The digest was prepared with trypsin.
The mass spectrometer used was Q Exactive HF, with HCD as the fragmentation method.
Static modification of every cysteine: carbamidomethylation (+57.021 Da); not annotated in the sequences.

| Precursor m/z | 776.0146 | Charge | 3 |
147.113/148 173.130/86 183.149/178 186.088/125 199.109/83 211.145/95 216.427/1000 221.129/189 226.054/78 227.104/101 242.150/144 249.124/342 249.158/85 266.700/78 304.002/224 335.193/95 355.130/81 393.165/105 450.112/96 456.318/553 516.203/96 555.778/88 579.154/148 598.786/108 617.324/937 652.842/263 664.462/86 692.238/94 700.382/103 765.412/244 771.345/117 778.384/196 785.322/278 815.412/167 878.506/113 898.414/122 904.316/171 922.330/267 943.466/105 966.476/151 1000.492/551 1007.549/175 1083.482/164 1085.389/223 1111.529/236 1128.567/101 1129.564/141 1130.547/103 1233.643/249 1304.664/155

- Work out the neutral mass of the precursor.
  That works out to 2325.022 Da: (m/z − 1.00728) × 3.

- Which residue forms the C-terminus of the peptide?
  K = lysine.

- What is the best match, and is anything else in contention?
  CCEEITEYIQGGADEDPLVK (prob. 99%)

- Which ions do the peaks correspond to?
  y1 = 147.113; internal-GGA = 186.088; b3 = 450.112; y4 = 456.318; y11-18^2 = 555.778; b4 = 579.154; b5 = 692.238; y6 = 700.382; y7 = 815.412; b7-18 = 904.316; b7 = 922.330; y9 = 943.466; y10 = 1000.492; y19^2 = 1083.482; b8 = 1085.389; y11-17 = 1111.529; y11 = 1128.567; y11+i = 1129.564
Further peaks fit a co-eluting peptide: TFAPEEISAM[Oxidation]VLTK [z=2] - b2 = 249.124; y7 = 765.412; y8 = 878.506; y9 = 1007.549; y11 = 1233.643